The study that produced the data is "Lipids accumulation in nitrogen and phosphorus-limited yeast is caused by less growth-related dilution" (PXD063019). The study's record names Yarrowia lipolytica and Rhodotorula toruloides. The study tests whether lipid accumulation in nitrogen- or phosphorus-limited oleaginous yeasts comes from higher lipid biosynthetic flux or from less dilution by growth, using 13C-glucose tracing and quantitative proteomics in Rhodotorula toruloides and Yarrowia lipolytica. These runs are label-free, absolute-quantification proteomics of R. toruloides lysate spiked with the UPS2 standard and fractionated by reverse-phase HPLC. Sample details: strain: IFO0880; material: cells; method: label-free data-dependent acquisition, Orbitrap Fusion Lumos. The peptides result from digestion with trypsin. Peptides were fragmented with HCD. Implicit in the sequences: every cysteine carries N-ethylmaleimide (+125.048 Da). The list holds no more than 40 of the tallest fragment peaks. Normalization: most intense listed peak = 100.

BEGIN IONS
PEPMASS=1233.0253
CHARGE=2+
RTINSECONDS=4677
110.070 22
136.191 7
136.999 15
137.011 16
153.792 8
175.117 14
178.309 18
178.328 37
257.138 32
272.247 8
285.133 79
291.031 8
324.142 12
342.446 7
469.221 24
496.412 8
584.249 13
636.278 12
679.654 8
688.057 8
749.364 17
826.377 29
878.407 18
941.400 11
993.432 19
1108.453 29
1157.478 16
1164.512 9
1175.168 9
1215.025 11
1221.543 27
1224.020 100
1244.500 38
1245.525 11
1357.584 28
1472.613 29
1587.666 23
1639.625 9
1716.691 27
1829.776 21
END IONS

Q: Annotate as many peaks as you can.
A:
y1 +R: 175.117
y3 +MY: 469.221
y4 +D: 584.249
y6 +IE: 826.377
y7 +D: 941.400
y9 +SE: 1157.478
y10 +S: 1244.500
y11 +I: 1357.584
y12 +D: 1472.613
y13 +D: 1587.666
y14 +E: 1716.691
y15 +L: 1829.776
y19²⁺: 1164.512
b2 +HF: 285.133
b5 +STY: 636.278
b6 +L: 749.364
b7 +E: 878.407
b8 +D: 993.432
b9 +D: 1108.453
b10 +I: 1221.543
a2: 257.138
parent-H2O²⁺: 1224.020
H immonium: 110.070

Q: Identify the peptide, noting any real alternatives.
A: HFSTYLEDDISSEDIEDMYR
Estimated confidence: very strong

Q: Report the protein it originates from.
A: Phosphatidylinositol-bisphosphatase (Rt10032_c17g5864, A0A511KNC3, Rhodotorula toruloides), residues 222 to 241; it is shared, with other genes numbering 2.

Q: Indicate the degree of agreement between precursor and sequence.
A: We calculate m/z 1233.0261, so the error is -0.7 ppm.

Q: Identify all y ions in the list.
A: y1, y3, y4, y6, y7, y9, y10, y11, y12, y13, y14, y15 and y19.

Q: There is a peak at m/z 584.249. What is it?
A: That peak, m/z 584.249, is y4: the last 4 residues (DMYR), charge 1+.